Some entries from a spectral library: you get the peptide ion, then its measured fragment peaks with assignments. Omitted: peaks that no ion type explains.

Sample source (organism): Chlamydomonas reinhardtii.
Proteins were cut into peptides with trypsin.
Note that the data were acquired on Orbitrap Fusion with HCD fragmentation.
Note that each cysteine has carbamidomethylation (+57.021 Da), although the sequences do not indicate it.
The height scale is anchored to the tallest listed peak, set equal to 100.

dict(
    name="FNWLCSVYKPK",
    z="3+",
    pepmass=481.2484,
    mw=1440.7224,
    masses=np.array([120.081, 244.165, 129.102, 535.324, 262.118, 226.155, 441.231, 721.425, 159.092, 136.075]),
    heights=np.array([100, 53, 33, 32, 22, 18, 18, 18, 18, 15]),
    assignment=["F immonium", "y2", "y1-H2O", "y4", "b2", "y2-H2O", "y7²⁺", "y6", "W immonium", "Y immonium"]
)
Match confidence: confident, 99%

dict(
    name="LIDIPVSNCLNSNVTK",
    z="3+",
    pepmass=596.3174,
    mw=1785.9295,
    masses=np.array([342.202, 199.180, 662.347, 666.832, 227.175, 248.160, 548.304, 658.320, 775.431, 455.286, 935.462, 427.292, 362.112, 315.165, 147.113, 439.253, 129.102]),
    heights=np.array([100, 83, 71, 42, 37, 35, 35, 33, 33, 32, 21, 16, 15, 14, 14, 14, 13]),
    assignment=["b3", "a2", "y6", "y12²⁺", "b2", "y2", "y5", "y12-NH3²⁺", "y7", "b4", "y8", "a4", "int SNC", "int LNS", "y1", "int IDIP", "y1-H2O"]
)
Match confidence: confident, 99%